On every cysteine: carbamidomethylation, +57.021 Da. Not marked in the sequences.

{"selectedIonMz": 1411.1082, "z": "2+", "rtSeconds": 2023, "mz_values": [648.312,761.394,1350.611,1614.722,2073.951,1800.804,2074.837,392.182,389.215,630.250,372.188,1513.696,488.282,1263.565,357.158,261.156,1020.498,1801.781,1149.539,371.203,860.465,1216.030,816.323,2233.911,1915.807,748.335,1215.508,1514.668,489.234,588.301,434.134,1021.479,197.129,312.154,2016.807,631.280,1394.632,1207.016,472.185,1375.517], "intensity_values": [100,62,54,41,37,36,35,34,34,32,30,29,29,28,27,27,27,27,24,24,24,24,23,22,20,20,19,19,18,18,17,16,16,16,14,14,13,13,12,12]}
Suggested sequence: IYDPVCGTDGETYSNECVLCVQNK
ID confidence: 99%
PTMs: only the fixed ones
Precursor error: -0.8 ppm
Backbone bonds with an ion: 18 of 23
Precursor neutral mass: 2820.202 Da
Order not shown by the fragments: I1-D3, G7-T8, G10-E11, N23-K24
Identified fragments: PV internal = 197.129; y2 = 261.156; DPV internal = 312.154; PVC internal = 357.158; y3-18 = 371.203; y3-17 = 372.188; y3 = 389.215; b3 = 392.182; CGTD internal = 434.134; DPVC internal = 472.185; y4 = 488.282; b4 = 489.234; b5 = 588.301; PVCGTD internal = 630.250; y5-17 = 631.280; y5 = 648.312; b6 = 748.335; y6 = 761.394; y7 = 860.465; y8 = 1020.498; y9 = 1149.539; y21-17^2+ = 1207.016; y21^2+ = 1215.508; y10 = 1263.565; y11 = 1350.611; y12 = 1513.696; y13 = 1614.722; y15 = 1800.804; y16 = 1915.807; y19 = 2233.911

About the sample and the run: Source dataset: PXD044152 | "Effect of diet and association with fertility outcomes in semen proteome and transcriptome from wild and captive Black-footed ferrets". Organism of origin: Mustela nigripes. Recorded for this sample: material: semen (pooled by diet group); method: C18 nanoLC 60 min, Orbitrap Exploris 480, data-dependent acquisition. Peptides were produced with trypsin as the protease.